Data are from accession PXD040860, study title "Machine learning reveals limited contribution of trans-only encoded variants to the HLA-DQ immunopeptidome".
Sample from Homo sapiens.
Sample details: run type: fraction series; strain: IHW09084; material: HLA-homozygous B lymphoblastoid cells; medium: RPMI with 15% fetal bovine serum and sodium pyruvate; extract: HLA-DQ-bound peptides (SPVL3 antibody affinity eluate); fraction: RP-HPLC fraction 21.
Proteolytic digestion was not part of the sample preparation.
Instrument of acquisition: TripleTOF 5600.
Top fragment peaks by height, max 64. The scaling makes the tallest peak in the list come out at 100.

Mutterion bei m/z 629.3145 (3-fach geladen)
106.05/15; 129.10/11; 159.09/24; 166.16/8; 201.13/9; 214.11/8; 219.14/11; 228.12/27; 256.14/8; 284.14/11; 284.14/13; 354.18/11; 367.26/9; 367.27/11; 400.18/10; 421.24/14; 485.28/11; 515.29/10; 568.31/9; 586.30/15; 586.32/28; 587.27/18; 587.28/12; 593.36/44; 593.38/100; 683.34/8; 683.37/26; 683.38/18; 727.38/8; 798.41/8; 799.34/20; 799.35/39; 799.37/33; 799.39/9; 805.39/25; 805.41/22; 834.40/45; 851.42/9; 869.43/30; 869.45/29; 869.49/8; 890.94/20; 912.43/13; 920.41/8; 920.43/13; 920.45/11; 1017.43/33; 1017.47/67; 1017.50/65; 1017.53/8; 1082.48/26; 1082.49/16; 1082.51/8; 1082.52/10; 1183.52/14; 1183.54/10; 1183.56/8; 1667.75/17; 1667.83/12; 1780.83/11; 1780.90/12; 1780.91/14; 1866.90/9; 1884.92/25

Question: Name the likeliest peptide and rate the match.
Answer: ADGKITPWPDSRDLDLS
ID confidence: confident

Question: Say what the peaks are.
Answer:
immonium W: 159.09
y2-18: 201.13
y2: 219.14
b4-18: 354.18
b5: 485.28
b6-18: 568.31
b6: 586.32
b7: 683.37
y7: 805.41
b15(2+): 834.40
b8-18: 851.42
b8: 869.45
b16(2+): 890.94
y8: 920.43
y9: 1017.47
b15: 1667.83
b16: 1780.90